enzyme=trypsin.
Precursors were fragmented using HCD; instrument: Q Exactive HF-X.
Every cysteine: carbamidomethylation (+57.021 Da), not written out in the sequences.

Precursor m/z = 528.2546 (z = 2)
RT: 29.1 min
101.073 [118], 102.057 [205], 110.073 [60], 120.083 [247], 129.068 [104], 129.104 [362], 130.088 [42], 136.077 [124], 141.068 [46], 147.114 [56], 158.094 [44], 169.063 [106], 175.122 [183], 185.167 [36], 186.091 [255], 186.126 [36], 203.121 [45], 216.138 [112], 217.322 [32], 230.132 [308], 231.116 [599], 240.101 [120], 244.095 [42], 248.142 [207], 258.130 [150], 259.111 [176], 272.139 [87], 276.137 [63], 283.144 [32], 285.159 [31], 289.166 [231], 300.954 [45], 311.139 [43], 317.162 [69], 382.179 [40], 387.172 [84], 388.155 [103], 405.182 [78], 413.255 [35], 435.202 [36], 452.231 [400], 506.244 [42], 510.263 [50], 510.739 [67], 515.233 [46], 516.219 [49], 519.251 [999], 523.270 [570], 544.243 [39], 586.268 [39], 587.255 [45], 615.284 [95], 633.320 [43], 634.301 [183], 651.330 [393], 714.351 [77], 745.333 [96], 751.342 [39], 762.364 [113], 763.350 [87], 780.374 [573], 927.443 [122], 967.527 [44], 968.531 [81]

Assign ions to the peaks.
175.122 = y_1 +R | 289.166 = y_2 +N | 452.231 = y_3 +Y | 523.270 = y_4 +A | 651.330 = y_5 +Q | 780.374 = y_6 +E | 927.443 = y_7 +F | 276.137 = b_2 +QF | 405.182 = b_3 +E | 158.094 = y_1-NH3 | 272.139 = y_2-NH3 | 435.202 = y_3-NH3 | 506.244 = y_4-NH3 | 634.301 = y_5-NH3 | 762.364 = y_6-H2O | 763.350 = y_6-NH3 | 382.179 = y_6-NH3^2 | 258.130 = b_2-H2O | 259.111 = b_2-NH3 | 387.172 = b_3-H2O | 388.155 = b_3-NH3 | 515.233 = b_4-H2O | 516.219 = b_4-NH3 | 586.268 = b_5-H2O | 587.255 = b_5-NH3 | 101.073 = a_1 | 248.142 = a_2 | 519.251 = precursor-H2O^2 | 102.057 = Imm-E | 120.083 = Imm-F | 136.077 = Imm-Y

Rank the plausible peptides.
QFEQAYNR [near certain]

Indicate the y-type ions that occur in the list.
y1, y2, y3, y4, y5, y6 and y7.

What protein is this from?
Proline--tRNA ligase (proS, A0AAW8RAA0, Carnobacterium divergens), residues 176 to 183; number of other genes with the same peptide: 1.

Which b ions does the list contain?
b2 and b3.